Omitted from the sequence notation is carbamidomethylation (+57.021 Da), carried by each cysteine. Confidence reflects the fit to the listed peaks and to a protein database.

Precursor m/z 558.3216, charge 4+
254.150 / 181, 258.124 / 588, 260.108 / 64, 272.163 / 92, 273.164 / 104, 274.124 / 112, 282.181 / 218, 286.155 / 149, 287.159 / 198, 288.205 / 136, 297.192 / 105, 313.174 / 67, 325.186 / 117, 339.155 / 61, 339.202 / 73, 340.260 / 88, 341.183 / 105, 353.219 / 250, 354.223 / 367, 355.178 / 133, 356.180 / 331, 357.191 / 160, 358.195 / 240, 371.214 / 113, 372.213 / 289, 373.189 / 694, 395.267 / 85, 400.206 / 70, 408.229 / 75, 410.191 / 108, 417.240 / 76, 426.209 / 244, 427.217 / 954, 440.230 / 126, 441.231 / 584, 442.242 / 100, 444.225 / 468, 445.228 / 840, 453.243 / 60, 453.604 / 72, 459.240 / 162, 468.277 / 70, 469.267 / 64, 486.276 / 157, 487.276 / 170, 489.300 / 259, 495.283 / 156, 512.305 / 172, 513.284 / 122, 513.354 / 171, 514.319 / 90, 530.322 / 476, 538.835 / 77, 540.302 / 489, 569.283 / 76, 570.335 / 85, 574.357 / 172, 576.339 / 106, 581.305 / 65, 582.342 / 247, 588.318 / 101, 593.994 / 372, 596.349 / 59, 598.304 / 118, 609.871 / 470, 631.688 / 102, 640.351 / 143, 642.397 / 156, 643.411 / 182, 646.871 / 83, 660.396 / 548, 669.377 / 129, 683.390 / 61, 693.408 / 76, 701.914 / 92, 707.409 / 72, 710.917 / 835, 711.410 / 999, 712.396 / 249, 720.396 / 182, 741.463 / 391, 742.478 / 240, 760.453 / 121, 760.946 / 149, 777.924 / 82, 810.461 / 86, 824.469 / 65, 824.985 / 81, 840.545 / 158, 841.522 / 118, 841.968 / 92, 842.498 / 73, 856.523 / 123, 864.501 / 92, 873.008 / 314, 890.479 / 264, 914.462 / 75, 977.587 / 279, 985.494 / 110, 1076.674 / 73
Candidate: IVCLPGAVTTAAVHVVEPLRK
How sure: 99%
Theoretical neutral mass: 2229.2667 Da
Explained intensity: 33%
Bonds covered: 14 of 20
Residues whose order the peaks leave open: I1-C3, P5-G6, P18-K21
Peak labels: 254.150 (internal-AVT-H2O) | 272.163 (internal-AVT) | 325.186 (internal-PGAV) | 339.202 (internal-LPGA) | 355.178 (b3-H2O+) | 373.189 (b3+) | 486.276 (b4+) | 489.300 (y8++) | 513.354 (y4+) | 530.322 (y9-NH3++) | 538.835 (y9++) | 574.357 (y10++) | 582.342 (y17+++) | 609.871 (y11++) | 640.351 (b6+) | 642.397 (y5+) | 660.396 (y12++) | 701.914 (y13-H2O++) | 710.917 (y13++) | 741.463 (y6+) | 760.453 (y14++) | 810.461 (b8+) | 840.545 (y7+) | 864.501 (y17-NH3++) | 873.008 (y17++) | 977.587 (y8+) | 1076.674 (y9+)

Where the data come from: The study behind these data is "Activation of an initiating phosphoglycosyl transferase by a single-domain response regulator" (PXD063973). The biological material was derived from Myxococcus xanthus DK 1622. Sample details: strain: DK1622 background; material: cells. For digestion, trypsin was used. The instrument was Orbitrap Exploris 480, and the fragmentation method was HCD.